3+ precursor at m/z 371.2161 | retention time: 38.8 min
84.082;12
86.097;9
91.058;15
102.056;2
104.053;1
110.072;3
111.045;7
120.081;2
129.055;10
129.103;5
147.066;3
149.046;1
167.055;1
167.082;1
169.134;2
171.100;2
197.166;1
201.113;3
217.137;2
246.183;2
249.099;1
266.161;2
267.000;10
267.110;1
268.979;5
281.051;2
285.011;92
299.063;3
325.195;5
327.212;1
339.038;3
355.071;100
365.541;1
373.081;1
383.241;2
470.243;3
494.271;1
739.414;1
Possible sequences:
1. KLMNLEHKV [strong]
Mods: none
Chemical formula: C49H86N14O13S
Calculated monoisotopic mass: 1110.6219 Da
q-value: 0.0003
From protein: Chromodomain-helicase-DNA-binding protein 9 (CHD9, Q3L8U1)
Protein positions: 1014-1022
Precursor neutral mass: 1110.626 Da
Order not fixed by the main ion series: K1-M3, N4-E6, K8-V9
Identified fragments: 246.183 y2 | 383.241 y3 | 739.414 y6 | 494.271 y4-H2O | 470.243 b4-NH3 | 365.541 p-NH3^3 | 84.082 imm. K-NH3 | 86.097 imm. L/I | 102.056 imm. E | 104.053 imm. M | 110.072 imm. H

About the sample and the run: Sampled organism(s): Homo sapiens. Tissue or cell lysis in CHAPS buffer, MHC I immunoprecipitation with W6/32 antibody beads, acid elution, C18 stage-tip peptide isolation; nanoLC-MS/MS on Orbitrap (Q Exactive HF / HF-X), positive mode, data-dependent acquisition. The sample: extract: MHC class I immunoprecipitated peptides. Data were acquired on peptides that had not been treated with a protease.